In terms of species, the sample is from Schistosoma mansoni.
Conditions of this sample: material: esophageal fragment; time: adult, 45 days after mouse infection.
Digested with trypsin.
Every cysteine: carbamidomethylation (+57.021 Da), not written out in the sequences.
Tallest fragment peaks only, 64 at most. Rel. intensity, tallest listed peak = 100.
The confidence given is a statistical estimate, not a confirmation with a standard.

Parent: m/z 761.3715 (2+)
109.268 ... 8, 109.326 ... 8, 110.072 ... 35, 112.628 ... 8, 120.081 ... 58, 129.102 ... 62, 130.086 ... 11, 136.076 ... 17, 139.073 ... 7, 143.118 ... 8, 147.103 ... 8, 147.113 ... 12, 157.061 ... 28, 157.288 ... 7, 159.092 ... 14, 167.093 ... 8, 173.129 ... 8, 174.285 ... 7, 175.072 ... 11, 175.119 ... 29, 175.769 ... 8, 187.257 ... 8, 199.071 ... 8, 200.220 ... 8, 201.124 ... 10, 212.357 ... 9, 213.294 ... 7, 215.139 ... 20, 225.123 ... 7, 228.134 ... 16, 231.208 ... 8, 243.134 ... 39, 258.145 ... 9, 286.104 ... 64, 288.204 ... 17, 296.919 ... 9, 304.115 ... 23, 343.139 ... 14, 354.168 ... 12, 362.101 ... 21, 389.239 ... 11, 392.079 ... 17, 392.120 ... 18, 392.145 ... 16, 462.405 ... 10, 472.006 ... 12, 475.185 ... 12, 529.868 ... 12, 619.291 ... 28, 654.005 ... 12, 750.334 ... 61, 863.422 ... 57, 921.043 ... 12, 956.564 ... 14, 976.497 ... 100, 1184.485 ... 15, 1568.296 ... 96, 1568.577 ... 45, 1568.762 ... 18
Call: SSELELLMDDLEK - very strong, 99%
Modifications: none
Molecular formula: C64H108N14O26S
Calculated monoisotopic mass: 1520.7280 Da
Intensity explained: 41%
Cleavages seen: 8 of 12
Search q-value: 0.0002
Protein's organism: Schistosoma mansoni
Measured neutral mass: 1520.728 Da
Residues whose order the peaks leave open: L4-E5, L11-E12
Annotated peaks: 129.102: y1-18; 130.086: y1-17; 147.113: y1; 157.061: b2-18; 175.072: b2; 258.145: y2-18; 286.104: b3-18; 304.115: b3; 362.101: int MDD; 389.239: y3; 475.185: int LMDD; 619.291: y5; 750.334: y6; 863.422: y7; 976.497: y8